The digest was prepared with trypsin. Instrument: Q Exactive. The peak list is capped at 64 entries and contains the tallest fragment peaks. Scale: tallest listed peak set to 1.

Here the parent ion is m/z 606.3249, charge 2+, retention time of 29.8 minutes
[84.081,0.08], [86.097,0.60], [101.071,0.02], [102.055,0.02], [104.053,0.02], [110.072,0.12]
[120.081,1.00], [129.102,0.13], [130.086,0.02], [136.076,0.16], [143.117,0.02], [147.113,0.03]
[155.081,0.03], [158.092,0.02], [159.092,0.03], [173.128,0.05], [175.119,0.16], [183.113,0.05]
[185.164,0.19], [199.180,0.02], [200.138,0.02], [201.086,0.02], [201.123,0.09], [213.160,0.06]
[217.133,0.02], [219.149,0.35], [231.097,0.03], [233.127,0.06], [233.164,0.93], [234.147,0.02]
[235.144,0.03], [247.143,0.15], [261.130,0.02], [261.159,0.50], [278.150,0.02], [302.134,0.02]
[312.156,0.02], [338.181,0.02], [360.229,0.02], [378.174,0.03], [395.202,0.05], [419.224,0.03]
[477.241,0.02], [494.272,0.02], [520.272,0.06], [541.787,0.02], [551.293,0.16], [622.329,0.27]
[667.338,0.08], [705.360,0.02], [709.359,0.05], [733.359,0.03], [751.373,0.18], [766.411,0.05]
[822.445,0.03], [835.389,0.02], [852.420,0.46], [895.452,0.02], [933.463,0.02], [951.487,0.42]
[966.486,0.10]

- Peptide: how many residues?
  11 amino acid residues.

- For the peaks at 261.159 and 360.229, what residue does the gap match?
  gap=99.070; residue=valine (V); residue mass=99.068

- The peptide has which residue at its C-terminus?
  Arginine (R).

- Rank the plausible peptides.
  FIVTEAGVGYR
Confidence: 0.99

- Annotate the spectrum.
  * 175.119 = y1
* 338.181 = y2
* 395.202 = y3
* 494.272 = y4
* 551.293 = y5
* 622.329 = y6
* 751.373 = y7
* 852.420 = y8
* 951.487 = y9
* 261.159 = b2
* 360.229 = b3
* 158.092 = y1-NH3
* 378.174 = y3-NH3
* 477.241 = y4-NH3
* 733.359 = y7-H2O
* 835.389 = y8-NH3
* 233.164 = a2
* 173.128 = int. VT-CO
* 183.113 = int. VT-H2O
* 185.164 = int. IV-CO
* 201.086 = int. EA
* 201.123 = int. VT
* 213.160 = int. IV
* 231.097 = int. TE
* 302.134 = int. TEA
* 86.097 = Imm-L/I
* 102.055 = Imm-E
* 120.081 = Imm-F
* 136.076 = Imm-Y

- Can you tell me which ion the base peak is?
  Ion Imm-F is the peak at m/z 120.081: the immonium ion of phenylalanine.